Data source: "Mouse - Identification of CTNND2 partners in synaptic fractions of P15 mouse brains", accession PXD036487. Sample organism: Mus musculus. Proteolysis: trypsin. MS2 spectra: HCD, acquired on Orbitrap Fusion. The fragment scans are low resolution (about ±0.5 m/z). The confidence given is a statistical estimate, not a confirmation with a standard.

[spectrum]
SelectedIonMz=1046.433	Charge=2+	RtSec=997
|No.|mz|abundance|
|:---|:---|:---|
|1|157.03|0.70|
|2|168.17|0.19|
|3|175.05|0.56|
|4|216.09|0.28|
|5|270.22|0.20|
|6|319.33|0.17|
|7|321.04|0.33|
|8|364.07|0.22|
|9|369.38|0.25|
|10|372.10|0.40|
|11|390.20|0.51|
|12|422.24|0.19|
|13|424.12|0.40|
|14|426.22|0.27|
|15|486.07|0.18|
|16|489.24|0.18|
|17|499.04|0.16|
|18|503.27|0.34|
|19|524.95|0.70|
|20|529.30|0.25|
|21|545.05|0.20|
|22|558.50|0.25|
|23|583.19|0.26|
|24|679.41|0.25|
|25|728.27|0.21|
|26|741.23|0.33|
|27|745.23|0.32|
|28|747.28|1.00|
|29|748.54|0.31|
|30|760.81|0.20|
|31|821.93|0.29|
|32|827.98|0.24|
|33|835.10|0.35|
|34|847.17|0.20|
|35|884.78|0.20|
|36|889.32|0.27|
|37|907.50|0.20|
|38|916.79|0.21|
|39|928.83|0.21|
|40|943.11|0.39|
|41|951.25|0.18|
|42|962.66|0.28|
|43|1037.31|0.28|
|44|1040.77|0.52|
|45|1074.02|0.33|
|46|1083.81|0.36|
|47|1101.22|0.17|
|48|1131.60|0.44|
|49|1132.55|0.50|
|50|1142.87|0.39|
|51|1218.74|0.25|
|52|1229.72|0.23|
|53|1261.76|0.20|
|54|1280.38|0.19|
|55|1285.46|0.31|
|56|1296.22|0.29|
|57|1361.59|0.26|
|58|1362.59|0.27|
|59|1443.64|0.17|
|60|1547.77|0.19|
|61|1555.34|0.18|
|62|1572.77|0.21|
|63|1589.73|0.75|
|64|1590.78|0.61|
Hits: {"SSSQLGGNTESSESSETCSSK": "99%"}
Molecular formula: C78H130N24O41S | Monoisotopic mass: 2090.8546 Da | Share of listed intensity explained: 37% | Protein: CCR4-NOT transcription complex subunit 10 (Cnot10, Q8BH15) | Species: Mus musculus | Observed mass: 2090.851 Da | Residues whose order the peaks leave open: S3-Q4, G6-N8, T9-E10, S11-S14, S15-E16, S19-K21
Annotation: 321.04 [y3 +SSK] | 424.12 [y4 +C] | 524.95 [y5 +T] | 741.23 [y7 +SE] | 1131.60 [y11] | 1361.59 [y13 +TE] | 1589.73 [y16 +GGN] | 175.05 [b2 +SS] | 390.20 [b4 +SQ] | 503.27 [b5 +L] | 216.09 [y2-H2O] | 157.03 [b2-H2O] | 372.10 [b4-H2O] | 486.07 [b5-NH3] | 1037.31 [parent-H2O²⁺] | 1362.59 [y13 13C] | 1590.78 [y16 13C]